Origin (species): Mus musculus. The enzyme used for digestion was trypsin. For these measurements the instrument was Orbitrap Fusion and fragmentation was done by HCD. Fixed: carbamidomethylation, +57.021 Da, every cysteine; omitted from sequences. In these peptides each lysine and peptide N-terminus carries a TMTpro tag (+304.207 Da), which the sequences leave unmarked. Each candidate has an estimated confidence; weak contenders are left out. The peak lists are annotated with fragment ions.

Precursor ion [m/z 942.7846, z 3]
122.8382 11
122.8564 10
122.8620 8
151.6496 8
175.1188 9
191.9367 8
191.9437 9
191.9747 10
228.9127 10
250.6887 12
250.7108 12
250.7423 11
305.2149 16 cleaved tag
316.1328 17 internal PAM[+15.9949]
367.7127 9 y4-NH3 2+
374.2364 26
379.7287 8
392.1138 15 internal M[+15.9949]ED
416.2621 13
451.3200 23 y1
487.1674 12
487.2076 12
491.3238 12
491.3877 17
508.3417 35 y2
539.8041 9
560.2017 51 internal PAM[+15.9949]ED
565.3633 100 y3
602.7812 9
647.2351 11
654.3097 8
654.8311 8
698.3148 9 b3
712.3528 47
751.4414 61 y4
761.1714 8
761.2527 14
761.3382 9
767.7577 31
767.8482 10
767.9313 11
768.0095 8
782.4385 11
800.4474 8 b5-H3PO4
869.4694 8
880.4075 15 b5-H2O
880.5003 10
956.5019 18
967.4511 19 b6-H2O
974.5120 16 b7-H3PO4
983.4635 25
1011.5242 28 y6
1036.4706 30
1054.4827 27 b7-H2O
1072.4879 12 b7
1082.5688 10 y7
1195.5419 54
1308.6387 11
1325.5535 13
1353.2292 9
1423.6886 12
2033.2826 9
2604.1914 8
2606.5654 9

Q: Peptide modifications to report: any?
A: Yes. To be listed: phosphorylation on S1 and oxidation on M10.

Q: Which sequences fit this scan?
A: S[+79.9663]PESLSSPAM[+15.9949]EDLAMEWGGK
Chance of being right: 0.98